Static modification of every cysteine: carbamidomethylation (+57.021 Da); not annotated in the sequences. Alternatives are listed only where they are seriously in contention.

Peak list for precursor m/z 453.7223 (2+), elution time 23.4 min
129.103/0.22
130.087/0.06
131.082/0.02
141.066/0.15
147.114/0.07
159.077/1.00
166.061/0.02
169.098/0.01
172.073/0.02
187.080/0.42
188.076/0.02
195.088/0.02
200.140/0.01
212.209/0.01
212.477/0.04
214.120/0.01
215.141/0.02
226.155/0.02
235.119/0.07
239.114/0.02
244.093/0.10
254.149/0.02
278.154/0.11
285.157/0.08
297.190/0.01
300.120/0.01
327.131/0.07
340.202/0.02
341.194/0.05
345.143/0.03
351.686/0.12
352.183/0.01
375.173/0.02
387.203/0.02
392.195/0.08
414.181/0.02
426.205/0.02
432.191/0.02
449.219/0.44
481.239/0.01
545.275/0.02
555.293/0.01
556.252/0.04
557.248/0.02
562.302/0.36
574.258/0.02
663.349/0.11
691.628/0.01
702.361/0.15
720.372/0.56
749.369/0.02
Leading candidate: DAGTLGNMK
How sure: 99%
PTMs: none | Molecular formula: C36H63N11O14S | Error: +2.6 ppm | Share of listed intensity explained: 76% | Cleavages seen: 7 of 8 | Organism: Brucella abortus
Assigned peaks:
m/z 129.103: y1-H2O
m/z 130.087: y1-NH3
m/z 147.114: y1
m/z 159.077: a2
m/z 172.073: internal GN
m/z 215.141: internal TL
m/z 244.093: b3
m/z 278.154: y2
m/z 285.157: internal LGN
m/z 327.131: b4-H2O
m/z 345.143: b4
m/z 351.686: y7-H2O 2+
m/z 375.173: y3-NH3
m/z 387.203: y8-H2O 2+
m/z 392.195: y3
m/z 432.191: y4-NH3
m/z 449.219: y4
m/z 545.275: y5-NH3
m/z 562.302: y5
m/z 663.349: y6
m/z 702.361: y7-H2O
m/z 720.372: y7

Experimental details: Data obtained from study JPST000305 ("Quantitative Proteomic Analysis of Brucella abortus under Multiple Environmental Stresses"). Sample species: Brucella abortus. Recorded for this sample: strain: 104-M; material: cells. The protein sample was treated with trypsin for digestion. MS/MS acquired on Q Exactive.